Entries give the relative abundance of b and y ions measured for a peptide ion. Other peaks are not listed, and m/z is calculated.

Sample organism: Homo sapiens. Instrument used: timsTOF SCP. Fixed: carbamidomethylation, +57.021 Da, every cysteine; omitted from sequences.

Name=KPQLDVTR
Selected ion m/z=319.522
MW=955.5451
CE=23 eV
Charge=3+
m/z,Relative intensity,ion
582.325,49.6,b5
490.262,100.0,y4
375.235,71.2,y3
354.214,80.8,b3
276.167,70.4,y2

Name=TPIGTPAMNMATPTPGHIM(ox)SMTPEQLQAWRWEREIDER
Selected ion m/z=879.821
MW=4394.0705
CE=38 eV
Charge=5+
m/z,Relative intensity,ion
883.434,26.5,b9
769.391,61.3,b8
661.315,49.2,y5
470.261,53.6,b5
304.162,100.0,y2

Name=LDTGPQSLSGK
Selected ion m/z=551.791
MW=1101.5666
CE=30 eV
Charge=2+
m/z,Relative intensity,ion
989.490,40.7,y10
899.447,56.9,b9
874.463,27.0,y9
773.415,68.3,y8
716.394,100.0,y7
699.331,46.1,b7
619.341,35.3,y6
491.282,49.1,y5
404.250,49.1,y4
387.187,40.7,b4
291.166,29.3,y3

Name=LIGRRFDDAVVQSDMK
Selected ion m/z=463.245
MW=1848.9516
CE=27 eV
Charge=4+
m/z,Relative intensity,ion
707.339,37.4,y6
621.851,90.8,b11 2+
608.271,38.9,y5
572.317,100.0,b10 2+
522.783,64.9,b9 2+
487.264,62.6,b8 2+
480.212,71.8,y4
429.751,78.6,b7 2+

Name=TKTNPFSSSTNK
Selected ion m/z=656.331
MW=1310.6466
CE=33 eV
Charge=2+
m/z,Relative intensity,ion
1082.511,52.7,y10
689.362,79.1,b6
542.293,34.5,b5
536.267,78.2,y5
331.198,100.0,b3

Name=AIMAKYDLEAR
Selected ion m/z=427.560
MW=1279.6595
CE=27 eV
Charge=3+
m/z,Relative intensity,ion
965.505,16.9,y8
894.468,100.0,y7
766.373,64.2,y6
605.318,52.7,y10 2+
603.310,59.3,y5
548.776,53.5,y9 2+
488.283,32.5,y4
483.256,58.0,y8 2+
447.738,67.9,y7 2+
375.199,30.9,y3
246.156,42.4,y2

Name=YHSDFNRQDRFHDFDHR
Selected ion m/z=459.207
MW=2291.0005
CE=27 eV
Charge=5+
m/z,Relative intensity,ion
689.300,28.1,y5
582.247,7.1,b9 2+
574.273,33.4,y4
487.217,8.8,y7 2+
427.205,33.1,y3
413.683,29.1,y6 2+
388.162,28.7,b3
345.154,32.8,y5 2+
312.178,100.0,y2
301.130,43.9,b2

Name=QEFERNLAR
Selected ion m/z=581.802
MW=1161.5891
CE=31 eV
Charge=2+
m/z,Relative intensity,ion
988.485,66.0,b8
905.495,83.0,y7
804.363,90.6,b6
629.384,59.4,y5
534.219,85.8,b4
405.177,100.0,b3
359.240,76.4,y3

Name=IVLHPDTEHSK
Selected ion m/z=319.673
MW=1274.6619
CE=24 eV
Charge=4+
m/z,Relative intensity,ion
813.374,85.4,y7
716.321,48.2,y6
601.294,100.0,y5
500.246,70.9,y4
371.204,8.2,y3

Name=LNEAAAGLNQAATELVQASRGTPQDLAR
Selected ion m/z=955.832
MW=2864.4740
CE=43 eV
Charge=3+
m/z,Relative intensity,ion
1255.160,39.2,y25 2+
1219.641,40.6,y24 2+
1184.122,55.4,y23 2+
1148.604,35.8,y22 2+
1132.585,56.1,b23 2+
1063.551,80.4,y20 2+
1053.532,47.3,b11
1006.530,79.1,y19 2+
942.500,67.6,y18 2+
906.982,78.4,y17 2+
871.463,50.7,y16 2+
740.394,46.6,b8
699.378,39.9,y6
627.310,35.8,b7
586.313,43.2,y11 2+
570.288,91.9,b6
550.794,85.8,y10 2+
499.251,72.9,b5
428.214,100.0,b4
359.240,79.7,y3
357.177,80.4,b3
228.134,68.9,b2

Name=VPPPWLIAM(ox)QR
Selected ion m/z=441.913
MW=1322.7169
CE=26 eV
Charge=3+
m/z,Relative intensity,ion
747.418,39.1,y6
690.397,100.0,b6
634.334,48.6,y5
577.313,55.1,b5
521.250,44.9,y4
515.779,66.7,y8 2+
450.213,54.3,y3